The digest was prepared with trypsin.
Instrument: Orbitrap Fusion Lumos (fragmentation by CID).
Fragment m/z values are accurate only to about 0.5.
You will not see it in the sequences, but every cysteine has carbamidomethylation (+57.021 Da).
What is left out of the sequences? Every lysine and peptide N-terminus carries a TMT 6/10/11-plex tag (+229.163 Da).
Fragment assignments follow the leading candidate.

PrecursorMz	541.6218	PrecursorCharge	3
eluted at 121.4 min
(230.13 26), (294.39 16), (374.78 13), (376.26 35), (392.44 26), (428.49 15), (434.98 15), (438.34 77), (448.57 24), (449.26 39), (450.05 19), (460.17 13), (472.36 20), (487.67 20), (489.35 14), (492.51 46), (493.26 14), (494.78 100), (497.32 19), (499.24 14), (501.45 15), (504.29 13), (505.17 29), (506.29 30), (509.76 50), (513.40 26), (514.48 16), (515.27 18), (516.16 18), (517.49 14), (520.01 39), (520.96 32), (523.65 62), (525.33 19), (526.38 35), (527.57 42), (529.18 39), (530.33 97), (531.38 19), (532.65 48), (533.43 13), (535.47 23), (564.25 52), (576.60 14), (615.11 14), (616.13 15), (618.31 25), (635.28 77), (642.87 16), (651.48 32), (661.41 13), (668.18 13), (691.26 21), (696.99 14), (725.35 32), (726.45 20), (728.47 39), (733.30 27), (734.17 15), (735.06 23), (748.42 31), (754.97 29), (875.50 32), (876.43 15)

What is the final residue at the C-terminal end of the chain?
It is arginine (R).

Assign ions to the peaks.
564.25 = y4; 635.28 = y5 +A; 748.42 = y6 +L; 374.78 = y6++; 448.57 = y7++ +F; 576.60 = y10++ +AQG; 472.36 = b2 +EL; 728.47 = b5 +AQG; 875.50 = b6 +F; 438.34 = b6++; 494.78 = b7++ +L; 530.33 = b8++ +A; 651.48 = b10++ +NQ; 725.35 = b11++ +M[+15.9949]; 618.31 = y5-NH3; 525.33 = b3-H2O; 876.43 = b6 isotope

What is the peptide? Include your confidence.
1. ELAQGFLANQM[+15.9949]R: near certain, 99%

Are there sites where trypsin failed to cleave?
No site was missed.

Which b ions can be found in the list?
b2, b5, b6, b7, b8, b10 and b11.